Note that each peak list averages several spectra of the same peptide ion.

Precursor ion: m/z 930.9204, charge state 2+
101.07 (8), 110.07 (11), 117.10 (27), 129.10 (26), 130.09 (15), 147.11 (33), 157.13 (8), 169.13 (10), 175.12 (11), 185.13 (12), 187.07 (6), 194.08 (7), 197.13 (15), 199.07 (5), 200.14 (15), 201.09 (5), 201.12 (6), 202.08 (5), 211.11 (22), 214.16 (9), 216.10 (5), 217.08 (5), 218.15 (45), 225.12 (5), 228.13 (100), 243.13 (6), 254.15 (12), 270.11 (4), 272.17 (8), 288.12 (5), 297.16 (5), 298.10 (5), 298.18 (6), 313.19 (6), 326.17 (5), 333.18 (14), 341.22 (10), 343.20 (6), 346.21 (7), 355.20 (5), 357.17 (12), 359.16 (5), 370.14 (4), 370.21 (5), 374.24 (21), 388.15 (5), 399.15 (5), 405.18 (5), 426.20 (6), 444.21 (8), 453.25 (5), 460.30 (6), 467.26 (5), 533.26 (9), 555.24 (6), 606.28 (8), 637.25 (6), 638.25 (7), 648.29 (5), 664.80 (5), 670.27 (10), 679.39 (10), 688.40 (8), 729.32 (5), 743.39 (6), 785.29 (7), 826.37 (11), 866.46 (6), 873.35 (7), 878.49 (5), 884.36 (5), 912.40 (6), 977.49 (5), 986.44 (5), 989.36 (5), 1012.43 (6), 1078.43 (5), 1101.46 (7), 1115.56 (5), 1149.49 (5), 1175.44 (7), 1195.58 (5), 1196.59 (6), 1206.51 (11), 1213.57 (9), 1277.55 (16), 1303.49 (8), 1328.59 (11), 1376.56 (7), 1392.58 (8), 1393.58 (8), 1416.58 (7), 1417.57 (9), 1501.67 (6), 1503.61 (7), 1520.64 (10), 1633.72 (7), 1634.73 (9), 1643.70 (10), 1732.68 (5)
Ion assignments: 147.11 y1, 218.15 y2, 333.18 y3, 533.26 y5, 670.27 y6, 785.29 y7, 884.36 y8, 1012.43 y9, 1149.49 y10, 1206.51 y11, 1277.55 y12, 1392.58 y13, 1520.64 y14, 1633.72 y15, 228.13 b2, 341.22 b3, 977.49 b9, 1328.59 b12, 664.80 b12++, 1643.70 b15, 129.10 y1-H2O, 130.09 y1-NH3, 201.12 y2-NH3, 444.21 y4-H2O, 1503.61 y14-NH3, 211.11 b2-NH3, 200.14 a2, 187.07 internal DA, 201.09 internal AE, 357.17 internal IQD, 370.21 internal QIQ, 101.07 imm(Q), 110.07 imm(H), 1393.58 y13 13C, 1634.73 y15 13C
Best candidate: VQIQDAGHQVDDAEDAK with a sodium ion in place of a proton (+21.982 Da) (unlocalised) [99%]
Source protein: Transcriptional regulatory protein PhoP (phoP, P23836)
Residues: 18-34

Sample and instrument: The sample originates from Escherichia coli. Fragmentation was done with HCD.